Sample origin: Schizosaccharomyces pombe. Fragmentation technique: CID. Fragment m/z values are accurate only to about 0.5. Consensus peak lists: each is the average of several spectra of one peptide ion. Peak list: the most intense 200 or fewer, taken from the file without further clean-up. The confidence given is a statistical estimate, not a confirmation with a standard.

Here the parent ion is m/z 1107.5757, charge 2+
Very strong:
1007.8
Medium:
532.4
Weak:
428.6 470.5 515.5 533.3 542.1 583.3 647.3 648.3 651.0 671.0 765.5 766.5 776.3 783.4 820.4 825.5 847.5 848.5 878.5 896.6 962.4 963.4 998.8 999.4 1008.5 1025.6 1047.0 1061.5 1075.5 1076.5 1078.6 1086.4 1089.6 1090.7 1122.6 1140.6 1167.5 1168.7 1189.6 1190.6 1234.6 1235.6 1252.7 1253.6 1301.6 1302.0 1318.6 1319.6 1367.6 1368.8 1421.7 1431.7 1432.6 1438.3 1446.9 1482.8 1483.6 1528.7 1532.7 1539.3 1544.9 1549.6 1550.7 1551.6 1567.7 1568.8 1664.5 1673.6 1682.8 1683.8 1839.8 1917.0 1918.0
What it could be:
  SLPPFQILENLDAEDPLFR, probability 99%
Modified residues: none
Formula: C102H156N24O31
Calculated monoisotopic mass: 2213.1368 Da
Matched intensity: 72%
Backbone bonds with an ion: 8 of 18
From protein: Uncharacterized transcriptional regulatory protein C3C7.04 (SPAC3C7.04, O14130)
Position in protein: 504-522
Species: Schizosaccharomyces pombe
Stretches of unproven order: S1-L2, P3-I7, N10-L11, A13-E14, P16-R19
Annotated peaks:
532.4: y4+
647.3: y5+
847.5: y7+
962.4: y8+
1189.6: y10+
1318.6: y11+
1431.7: y12+
1007.8: y17++
1367.6: b12+
1567.7: b14+
1682.8: b15+
1008.5: b9-NH3+
533.3: y4+ isotope
648.3: y5+ isotope
848.5: y7+ isotope
963.4: y8+ isotope
1190.6: y10+ isotope
1319.6: y11+ isotope
1432.6: y12+ isotope
1568.8: b14+ isotope
1683.8: b15+ isotope